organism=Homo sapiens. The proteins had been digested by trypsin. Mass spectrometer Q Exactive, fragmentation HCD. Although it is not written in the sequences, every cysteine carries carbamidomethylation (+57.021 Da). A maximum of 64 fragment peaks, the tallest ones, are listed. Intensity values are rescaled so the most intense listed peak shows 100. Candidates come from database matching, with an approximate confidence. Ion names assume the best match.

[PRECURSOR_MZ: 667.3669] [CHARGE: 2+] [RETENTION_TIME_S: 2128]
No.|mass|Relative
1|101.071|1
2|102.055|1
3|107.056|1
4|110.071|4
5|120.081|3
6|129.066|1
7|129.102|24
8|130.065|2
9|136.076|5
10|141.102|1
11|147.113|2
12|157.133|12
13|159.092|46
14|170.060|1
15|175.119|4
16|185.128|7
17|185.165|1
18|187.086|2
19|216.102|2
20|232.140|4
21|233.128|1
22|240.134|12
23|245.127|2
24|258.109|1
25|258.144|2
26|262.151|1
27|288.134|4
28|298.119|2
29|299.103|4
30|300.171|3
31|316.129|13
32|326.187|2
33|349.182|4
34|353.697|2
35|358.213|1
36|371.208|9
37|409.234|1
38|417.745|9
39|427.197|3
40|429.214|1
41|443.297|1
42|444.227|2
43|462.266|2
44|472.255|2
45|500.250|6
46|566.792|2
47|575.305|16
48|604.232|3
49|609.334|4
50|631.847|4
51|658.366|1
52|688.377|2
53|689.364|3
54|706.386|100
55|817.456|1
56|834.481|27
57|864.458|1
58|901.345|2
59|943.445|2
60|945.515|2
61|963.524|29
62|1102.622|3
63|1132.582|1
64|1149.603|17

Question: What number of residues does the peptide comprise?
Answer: Its length is 11 residues.

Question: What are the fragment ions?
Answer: Imm-E (102.055), Imm-F (120.081), a2 (157.133), Imm-W (159.092), y1 (175.119), b2 (185.128), internal-EK-H2O (240.134), internal-PF (245.127), internal-EK (258.144), y2 (262.151), internal-WE-CO (288.134), internal-WE-H2O (298.119), internal-LW (300.171), internal-WE (316.129), y3 (349.182), y6++ (353.697), internal-PFI (358.213), b3 (371.208), y7-NH3++ (409.234), y7++ (417.745), internal-LWE (429.214), y4 (462.266), a4 (472.255), b4 (500.250), y9-NH3++ (566.792), y9++ (575.305), y5 (609.334), y10++ (631.847), precursor-H2O++ (658.366), y6-H2O (688.377), y6-NH3 (689.364), y6 (706.386), y7-NH3 (817.456), y7 (834.481), y8-H2O (945.515), y8 (963.524), y9-NH3 (1132.582), y9 (1149.603)

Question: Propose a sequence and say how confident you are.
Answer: ALWEKPFISSR
Conf.: 99%

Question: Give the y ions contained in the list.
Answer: y1, y2, y3, y4, y5, y6, y7, y8, y9 and y10.